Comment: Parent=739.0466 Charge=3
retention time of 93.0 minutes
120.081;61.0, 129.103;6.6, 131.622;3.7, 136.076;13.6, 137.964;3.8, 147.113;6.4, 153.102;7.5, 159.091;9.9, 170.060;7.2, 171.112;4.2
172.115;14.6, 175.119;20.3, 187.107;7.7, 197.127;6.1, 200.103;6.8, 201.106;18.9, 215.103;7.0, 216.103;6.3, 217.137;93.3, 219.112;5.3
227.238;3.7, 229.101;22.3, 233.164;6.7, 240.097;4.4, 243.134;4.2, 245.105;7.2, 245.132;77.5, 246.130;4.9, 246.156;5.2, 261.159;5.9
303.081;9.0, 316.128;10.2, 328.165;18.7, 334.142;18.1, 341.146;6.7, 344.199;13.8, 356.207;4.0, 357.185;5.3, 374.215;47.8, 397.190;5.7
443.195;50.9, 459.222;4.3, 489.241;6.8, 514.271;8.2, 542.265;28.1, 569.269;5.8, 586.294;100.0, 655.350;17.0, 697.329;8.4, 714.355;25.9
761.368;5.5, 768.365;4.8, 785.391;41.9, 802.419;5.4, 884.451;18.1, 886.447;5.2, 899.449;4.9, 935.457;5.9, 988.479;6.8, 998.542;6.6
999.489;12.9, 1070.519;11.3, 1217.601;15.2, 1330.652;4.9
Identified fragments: 175.119 [y1]; 246.156 [y2]; 374.215 [y3]; 489.241 [y4]; 586.294 [y5]; 714.355 [y6]; 785.391 [y7]; 884.451 [y8]; 999.489 [y9]; 1070.519 [y10]; 1217.601 [y11]; 245.132 [b2]; 344.199 [b3]; 998.542 [b9]; 356.207 [y3-H2O]; 357.185 [y3-NH3]; 569.269 [y5-NH3]; 697.329 [y6-NH3]; 217.137 [a2]; 171.112 [int(VA)]; 187.107 [int(VD-CO)]; 197.127 [int(VP)]; 200.103 [int(AQ)]; 201.106 [int(PM-CO)]; 215.103 [int(VD)]; 219.112 [int(FA)]; 229.101 [int(PM)]; 233.164 [int(IF-CO)]; 261.159 [int(IF)]; 334.142 [int(FAD)]; 341.146 [int(QPD)]; 443.195 [int(PMVD)]; 542.265 [int(PMVDV)]; 655.350 [int(PMVDVI)]; 120.081 [imm(F)]
Assignment: MLVPMVDVIFADVAQPDQAR (99%)
Error: +0.1 ppm
Intensity explained: 80%
Bond coverage: 13 of 19
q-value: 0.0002
Source protein: rRNA 2'-O-methyltransferase fibrillarin (NOP1, Q6MY67)
Residues: 220-239

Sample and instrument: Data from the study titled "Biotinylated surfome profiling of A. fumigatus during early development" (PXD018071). Origin (species): Aspergillus fumigatus CEA10. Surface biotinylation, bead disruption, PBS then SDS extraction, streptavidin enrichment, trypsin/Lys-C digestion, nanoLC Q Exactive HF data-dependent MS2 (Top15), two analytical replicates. Recorded for this sample: strain: CEA10; extract: SDS buffer extract. Proteins were cut into peptides with trypsin. Mass spectrometer: Q Exactive HF.